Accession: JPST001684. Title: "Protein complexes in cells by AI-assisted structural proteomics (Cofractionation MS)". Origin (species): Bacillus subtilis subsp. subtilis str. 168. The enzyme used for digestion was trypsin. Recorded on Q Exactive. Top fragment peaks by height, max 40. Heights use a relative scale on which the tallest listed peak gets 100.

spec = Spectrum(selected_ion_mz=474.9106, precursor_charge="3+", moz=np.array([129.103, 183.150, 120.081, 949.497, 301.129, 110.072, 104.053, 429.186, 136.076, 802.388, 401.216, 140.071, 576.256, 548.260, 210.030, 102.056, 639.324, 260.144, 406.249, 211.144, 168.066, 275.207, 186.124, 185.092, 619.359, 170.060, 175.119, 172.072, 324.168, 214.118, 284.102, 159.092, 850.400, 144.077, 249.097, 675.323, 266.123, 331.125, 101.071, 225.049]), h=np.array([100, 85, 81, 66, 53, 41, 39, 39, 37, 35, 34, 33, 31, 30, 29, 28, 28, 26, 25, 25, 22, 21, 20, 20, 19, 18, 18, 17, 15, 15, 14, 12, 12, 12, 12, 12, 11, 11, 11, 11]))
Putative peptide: YHQFVENVMKK
Assignment confidence: 99%
Modified residues: none
Monoisotopic mass: 1421.7126 Da
Share of listed intensity explained: 48%
Protein match: NADPH-dependent reductase BacG (bacG, P39644)
Taxon: Bacillus subtilis
What each peak is: {"101.071": "Q immonium", "102.056": "E immonium", "104.053": "M immonium", "110.072": "H immonium", "120.081": "F immonium", "129.103": "y1-H2O", "136.076": "Y immonium", "275.207": "y2", "301.129": "b2", "406.249": "y3", "429.186": "b3", "548.260": "a4", "576.256": "b4", "619.359": "y5", "675.323": "b5"}